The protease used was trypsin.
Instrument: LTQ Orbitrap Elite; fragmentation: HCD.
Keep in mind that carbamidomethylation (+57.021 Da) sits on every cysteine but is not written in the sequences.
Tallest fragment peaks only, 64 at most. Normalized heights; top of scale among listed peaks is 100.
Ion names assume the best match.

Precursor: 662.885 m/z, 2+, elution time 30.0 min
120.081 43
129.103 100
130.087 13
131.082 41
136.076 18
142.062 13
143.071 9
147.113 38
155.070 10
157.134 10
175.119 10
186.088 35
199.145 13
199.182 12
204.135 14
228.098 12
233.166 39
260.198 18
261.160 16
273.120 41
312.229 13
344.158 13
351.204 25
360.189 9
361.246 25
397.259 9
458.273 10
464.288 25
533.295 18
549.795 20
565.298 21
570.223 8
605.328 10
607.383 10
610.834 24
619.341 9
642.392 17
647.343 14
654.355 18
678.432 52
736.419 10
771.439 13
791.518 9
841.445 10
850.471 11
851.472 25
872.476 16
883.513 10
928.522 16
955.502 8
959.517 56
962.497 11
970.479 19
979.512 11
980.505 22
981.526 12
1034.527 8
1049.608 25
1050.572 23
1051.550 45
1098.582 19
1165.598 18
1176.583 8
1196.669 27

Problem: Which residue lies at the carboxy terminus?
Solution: Lysine [K].

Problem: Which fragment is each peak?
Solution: 147.113 y1 +K, 260.198 y2 +I, 397.259 y3 +H, 678.432 y6 +PIA, 791.518 y7 +I, 1049.608 y9 +EE, 1196.669 y10 +F, 647.343 b5, 928.522 b8 +PIA, 533.295 b9++ +H, 129.103 y1-H2O, 130.087 y1-NH3, 120.081 immonium F

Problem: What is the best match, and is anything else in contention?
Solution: KFEEIPIAHIK
Estimated confidence: 99%

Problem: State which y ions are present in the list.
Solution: y1, y2, y3, y6, y7, y9 and y10.

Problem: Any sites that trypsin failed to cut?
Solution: Cleavage was missed after K1, for a total of 1.

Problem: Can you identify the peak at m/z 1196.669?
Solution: mz=1196.669; ion=y10; description=the last 10 residues (FEEIPIAHIK), charge 1+